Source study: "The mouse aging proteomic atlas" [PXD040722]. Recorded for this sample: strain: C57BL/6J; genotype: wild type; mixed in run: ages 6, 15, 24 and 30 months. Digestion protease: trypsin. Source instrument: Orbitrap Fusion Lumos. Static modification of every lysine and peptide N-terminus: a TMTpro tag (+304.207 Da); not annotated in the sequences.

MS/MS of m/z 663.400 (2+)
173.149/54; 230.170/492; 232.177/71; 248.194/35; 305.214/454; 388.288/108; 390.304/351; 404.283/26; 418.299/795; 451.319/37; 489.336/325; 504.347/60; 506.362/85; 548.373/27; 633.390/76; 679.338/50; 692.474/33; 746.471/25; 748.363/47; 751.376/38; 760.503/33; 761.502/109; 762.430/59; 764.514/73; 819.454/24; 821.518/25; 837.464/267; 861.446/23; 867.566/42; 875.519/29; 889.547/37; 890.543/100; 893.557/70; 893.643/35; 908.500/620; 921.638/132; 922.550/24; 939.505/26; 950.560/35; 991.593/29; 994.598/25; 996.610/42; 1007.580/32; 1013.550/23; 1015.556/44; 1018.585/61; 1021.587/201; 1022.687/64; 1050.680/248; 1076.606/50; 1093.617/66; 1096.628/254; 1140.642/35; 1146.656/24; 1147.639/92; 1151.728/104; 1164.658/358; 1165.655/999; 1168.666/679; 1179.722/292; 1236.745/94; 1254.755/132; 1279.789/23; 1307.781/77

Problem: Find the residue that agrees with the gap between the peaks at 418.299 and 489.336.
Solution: Observed difference: 71.037. Matching residue: alanine (A). Residue mass: 71.037.

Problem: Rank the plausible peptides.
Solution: IAKEEGA
Chance of being right: 0.95

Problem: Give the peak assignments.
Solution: 837.464: y5; 908.500: y6; 418.299: b1; 489.336: b2; 921.638: b3; 1050.680: b4; 1179.722: b5; 1236.745: b6; 819.454: y5-H2O; 390.304: a1; 893.643: a3; 1022.687: a4; 1151.728: a5; 633.390: internal-AKE; 762.430: internal-AKEE; 305.214: cleaved tag

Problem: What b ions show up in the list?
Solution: b1, b2, b3, b4, b5 and b6.